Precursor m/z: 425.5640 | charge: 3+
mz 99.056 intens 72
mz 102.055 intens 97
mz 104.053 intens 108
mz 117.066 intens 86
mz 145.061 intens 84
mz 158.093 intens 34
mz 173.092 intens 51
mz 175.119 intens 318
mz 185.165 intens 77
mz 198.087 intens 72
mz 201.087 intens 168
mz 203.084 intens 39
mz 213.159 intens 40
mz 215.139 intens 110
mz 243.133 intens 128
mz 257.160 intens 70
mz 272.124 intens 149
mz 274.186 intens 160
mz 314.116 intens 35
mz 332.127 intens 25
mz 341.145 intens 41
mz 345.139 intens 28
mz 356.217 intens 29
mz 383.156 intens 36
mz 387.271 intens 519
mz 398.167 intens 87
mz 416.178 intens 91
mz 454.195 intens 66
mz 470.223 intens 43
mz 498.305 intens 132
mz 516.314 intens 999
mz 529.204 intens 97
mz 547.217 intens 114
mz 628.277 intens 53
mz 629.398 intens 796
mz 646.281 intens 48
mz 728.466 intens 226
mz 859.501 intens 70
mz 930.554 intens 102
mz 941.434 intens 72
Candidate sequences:
* GSAEAMVLELVR (confident)
Elemental formula: C54H95N15O18S
Calculated mass: 1273.6700 Da
Error: +0.1 ppm
Share of listed intensity explained: 92%
Backbone bonds with an ion: 9 of 11
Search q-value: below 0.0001
Protein match: G domain-containing protein (SMACR_05289, A0A8S8ZJY5)
Location: 134-145
Protein's organism: Sordaria macrospora
Measured neutral mass: 1273.670 Da
Order not fixed by the main ion series: G1-S2, A3-E4
Peak annotations: 102.055 is Imm-E | 104.053 is Imm-M | 117.066 is a2 | 145.061 is b2 | 158.093 is y1-NH3 | 173.092 is internal AE-CO | 175.119 is y1 | 185.165 is internal VL-CO | 198.087 is b3-H2O | 201.087 is internal AE | 203.084 is internal AM | 213.159 is internal VL | 215.139 is internal LE-CO | 243.133 is internal LE | 257.160 is y2-NH3 | 272.124 is internal AEA | 274.186 is y2 | 314.116 is internal EAM-H2O | 332.127 is internal EAM | 345.139 is b4 | 356.217 is internal LEL | 387.271 is y3 | 398.167 is b5-H2O | 416.178 is b5 | 498.305 is y4-H2O | 516.314 is y4 | 529.204 is b6-H2O | 547.217 is b6 | 628.277 is b7-H2O | 629.398 is y5 | 646.281 is b7 | 728.466 is y6 | 859.501 is y7

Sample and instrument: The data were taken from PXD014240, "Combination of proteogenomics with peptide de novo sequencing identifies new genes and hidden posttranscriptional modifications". The sample was obtained from Sordaria macrospora. Experimental condition: strain: R19027 (wild type); genotype: wild type; genome: PRJNA391581; material: mycelium; time: 7 days; medium: BMM liquid medium; method: trypsin digestion, pH 8. Proteolytic enzyme: trypsin.